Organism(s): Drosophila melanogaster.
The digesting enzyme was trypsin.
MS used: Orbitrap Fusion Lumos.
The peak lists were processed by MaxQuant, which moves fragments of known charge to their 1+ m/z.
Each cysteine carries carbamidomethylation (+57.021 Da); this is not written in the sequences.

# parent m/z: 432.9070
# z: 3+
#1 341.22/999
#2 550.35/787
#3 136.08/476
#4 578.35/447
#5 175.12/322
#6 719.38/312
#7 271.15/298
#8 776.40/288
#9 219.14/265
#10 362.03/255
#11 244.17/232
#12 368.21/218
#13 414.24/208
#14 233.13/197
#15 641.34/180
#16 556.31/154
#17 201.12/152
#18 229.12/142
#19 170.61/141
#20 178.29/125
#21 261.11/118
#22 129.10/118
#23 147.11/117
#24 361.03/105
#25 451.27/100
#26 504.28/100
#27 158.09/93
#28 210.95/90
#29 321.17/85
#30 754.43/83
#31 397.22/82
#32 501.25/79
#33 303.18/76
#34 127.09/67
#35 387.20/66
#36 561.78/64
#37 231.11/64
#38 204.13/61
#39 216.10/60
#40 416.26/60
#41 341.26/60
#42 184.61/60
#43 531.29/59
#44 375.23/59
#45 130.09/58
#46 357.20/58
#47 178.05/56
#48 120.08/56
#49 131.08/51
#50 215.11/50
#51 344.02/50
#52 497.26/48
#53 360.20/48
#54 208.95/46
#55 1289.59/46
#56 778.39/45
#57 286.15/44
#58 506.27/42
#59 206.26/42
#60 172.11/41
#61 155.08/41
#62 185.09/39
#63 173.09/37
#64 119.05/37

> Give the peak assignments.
[(147.11, "y1 +K"), (244.17, "y2 +P"), (341.22, "y3 +P"), (556.31, "y5 +SQ"), (719.38, "y6 +Y"), (271.15, "b3 +GGR"), (368.21, "b4 +P"), (184.61, "b4 2+"), (233.13, "b5 2+ +P"), (578.35, "b6 +L"), (129.10, "y1-H2O"), (130.09, "y1-NH3"), (451.27, "y4-H2O"), (550.35, "a6"), (136.08, "imm. Y")]

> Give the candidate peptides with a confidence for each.
GGRPPLYSQPPK, very high

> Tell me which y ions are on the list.
y1, y2, y3, y5 and y6.

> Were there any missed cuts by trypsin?
None were missed.

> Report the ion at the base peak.
It is y3 at m/z 341.22: the last 3 residues (PPK), charge 1+.

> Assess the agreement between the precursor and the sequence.
The computed m/z is 432.9068; the error is therefore +0.4 ppm.